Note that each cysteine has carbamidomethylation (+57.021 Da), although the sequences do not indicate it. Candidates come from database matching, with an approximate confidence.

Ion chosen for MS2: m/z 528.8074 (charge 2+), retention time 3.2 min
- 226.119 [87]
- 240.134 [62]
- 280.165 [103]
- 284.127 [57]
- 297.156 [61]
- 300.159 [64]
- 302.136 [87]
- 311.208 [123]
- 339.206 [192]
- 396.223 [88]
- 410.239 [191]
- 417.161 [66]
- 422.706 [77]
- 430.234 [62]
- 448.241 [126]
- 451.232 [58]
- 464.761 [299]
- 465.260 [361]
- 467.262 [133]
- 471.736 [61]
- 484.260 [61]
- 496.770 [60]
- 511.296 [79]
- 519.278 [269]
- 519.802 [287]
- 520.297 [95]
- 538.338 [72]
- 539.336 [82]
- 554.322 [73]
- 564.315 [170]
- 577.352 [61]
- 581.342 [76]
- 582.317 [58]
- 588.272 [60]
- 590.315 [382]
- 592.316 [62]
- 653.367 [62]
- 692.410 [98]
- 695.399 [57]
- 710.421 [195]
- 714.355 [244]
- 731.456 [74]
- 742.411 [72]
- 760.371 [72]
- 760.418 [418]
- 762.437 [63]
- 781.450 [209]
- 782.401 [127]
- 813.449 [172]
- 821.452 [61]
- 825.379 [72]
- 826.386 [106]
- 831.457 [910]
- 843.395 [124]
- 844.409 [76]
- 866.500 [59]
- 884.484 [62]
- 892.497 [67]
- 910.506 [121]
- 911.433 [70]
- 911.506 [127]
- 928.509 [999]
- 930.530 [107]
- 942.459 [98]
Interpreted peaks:
448.241 → y4
519.278 → y5 +A
590.315 → y6 +A
760.418 → y8 +GL
831.457 → y9 +A
928.509 → y10 +P
464.761 → y10²⁺
538.338 → b6
710.421 → b8 +AT
781.450 → b9 +A
910.506 → b10 +E
430.234 → y4-H2O
742.411 → y8-H2O
813.449 → y9-H2O
280.165 → b3-NH3
692.410 → b8-H2O
892.497 → b10-H2O
519.802 → p-H2O²⁺
520.297 → p-NH3²⁺
226.119 → int. PAG
284.127 → int. TAE-H2O
302.136 → int. TAE
410.239 → int. PAGLA
911.506 → b10+i
Assignment: KPAGLAATAEK - 0.99
Modifications: none
Elemental formula: C46H81N13O15
Calculated mass: 1055.5975 Da
Bond coverage: 9 of 10
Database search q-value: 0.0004
Order not fixed by the main ion series: G4-L5

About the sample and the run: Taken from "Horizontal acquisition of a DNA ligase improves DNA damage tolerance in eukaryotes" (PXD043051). The sample originates from Adineta vaga. Conditions of this sample: material: whole animal soluble protein extract. Digestion enzyme: trypsin. Instrument = timsTOF Pro.